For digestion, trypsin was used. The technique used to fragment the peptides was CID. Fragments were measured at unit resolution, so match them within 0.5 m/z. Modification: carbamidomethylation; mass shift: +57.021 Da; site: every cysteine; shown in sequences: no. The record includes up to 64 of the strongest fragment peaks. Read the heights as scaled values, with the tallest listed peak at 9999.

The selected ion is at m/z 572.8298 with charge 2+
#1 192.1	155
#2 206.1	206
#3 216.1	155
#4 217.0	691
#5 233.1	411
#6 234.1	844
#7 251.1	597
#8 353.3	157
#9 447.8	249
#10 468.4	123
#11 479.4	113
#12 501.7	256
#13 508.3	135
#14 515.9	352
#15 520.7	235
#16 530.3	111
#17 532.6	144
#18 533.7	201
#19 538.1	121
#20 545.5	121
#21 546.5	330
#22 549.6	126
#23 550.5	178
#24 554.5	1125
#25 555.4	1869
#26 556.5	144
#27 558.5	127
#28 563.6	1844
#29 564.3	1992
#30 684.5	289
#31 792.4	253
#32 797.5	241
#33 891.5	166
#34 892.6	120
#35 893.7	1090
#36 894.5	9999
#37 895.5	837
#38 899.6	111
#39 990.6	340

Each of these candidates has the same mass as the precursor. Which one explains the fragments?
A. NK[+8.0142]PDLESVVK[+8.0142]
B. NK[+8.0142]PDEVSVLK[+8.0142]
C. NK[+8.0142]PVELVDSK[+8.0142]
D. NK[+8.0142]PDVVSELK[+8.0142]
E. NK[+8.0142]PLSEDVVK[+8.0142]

The answer is E, NK[+8.0142]PLSEDVVK[+8.0142]. Counting the matched b and y ions gives 9 for A, 6 for B, 6 for C, 6 for D and 11 for E.

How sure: 99%
Explained peaks: y4 (468.4), y6 (684.5), y7 (797.5), y8 (894.5), y8^2+ (447.8), y9^2+ (515.9), b2 (251.1), b7 (792.4), b8 (891.5), b9 (990.6), b2-H2O (233.1), b2-NH3 (234.1), b5-H2O (530.3), precursor-H2O^2+ (563.6), b8 13C (892.6), y8 13C (895.5)